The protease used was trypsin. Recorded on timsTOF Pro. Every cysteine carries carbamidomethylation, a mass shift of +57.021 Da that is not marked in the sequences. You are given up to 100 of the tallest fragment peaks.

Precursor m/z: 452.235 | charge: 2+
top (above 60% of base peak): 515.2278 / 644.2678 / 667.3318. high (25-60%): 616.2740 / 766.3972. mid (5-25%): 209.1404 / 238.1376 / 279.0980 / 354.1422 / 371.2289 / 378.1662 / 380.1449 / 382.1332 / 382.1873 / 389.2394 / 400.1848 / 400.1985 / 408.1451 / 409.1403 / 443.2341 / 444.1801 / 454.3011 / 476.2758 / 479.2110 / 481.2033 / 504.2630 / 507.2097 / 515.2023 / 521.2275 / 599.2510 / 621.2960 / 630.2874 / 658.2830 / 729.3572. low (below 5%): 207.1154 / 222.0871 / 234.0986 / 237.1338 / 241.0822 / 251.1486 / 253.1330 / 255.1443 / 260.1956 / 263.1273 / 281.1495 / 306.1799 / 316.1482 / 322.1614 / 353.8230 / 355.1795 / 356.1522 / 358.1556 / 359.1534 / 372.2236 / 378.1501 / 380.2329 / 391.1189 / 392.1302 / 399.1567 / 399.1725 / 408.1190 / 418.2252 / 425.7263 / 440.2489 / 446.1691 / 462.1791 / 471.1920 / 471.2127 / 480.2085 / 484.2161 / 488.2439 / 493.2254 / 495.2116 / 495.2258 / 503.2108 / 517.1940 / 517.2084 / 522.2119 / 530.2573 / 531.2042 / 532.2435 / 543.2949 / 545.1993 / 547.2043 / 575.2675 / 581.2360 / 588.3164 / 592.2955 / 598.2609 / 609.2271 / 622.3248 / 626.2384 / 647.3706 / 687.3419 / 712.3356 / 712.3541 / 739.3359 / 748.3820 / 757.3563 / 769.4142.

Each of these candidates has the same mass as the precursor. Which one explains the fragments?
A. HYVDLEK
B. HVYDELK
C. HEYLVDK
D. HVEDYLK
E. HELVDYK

B. Count the b and y ions that match: 6 for A, 10 for B, 2 for C, 7 for D and 2 for E.

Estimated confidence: very high, 99%
Fragment matches: 209.1404 -> a2, 237.1338 -> b2, 260.1956 -> y2, 279.0980 -> YD internal, 371.2289 -> y3-H2O, 378.1662 -> VYD internal, 382.1873 -> b3-H2O, 389.2394 -> y3, 400.1985 -> b3, 443.2341 -> prec-H2O 2+, 504.2630 -> y4, 507.2097 -> VYDE internal, 515.2278 -> b4, 521.2275 -> YDEL internal, 616.2740 -> a5, 644.2678 -> b5, 667.3318 -> y5, 729.3572 -> a6, 739.3359 -> b6-H2O, 748.3820 -> y6-H2O, 757.3563 -> b6, 766.3972 -> y6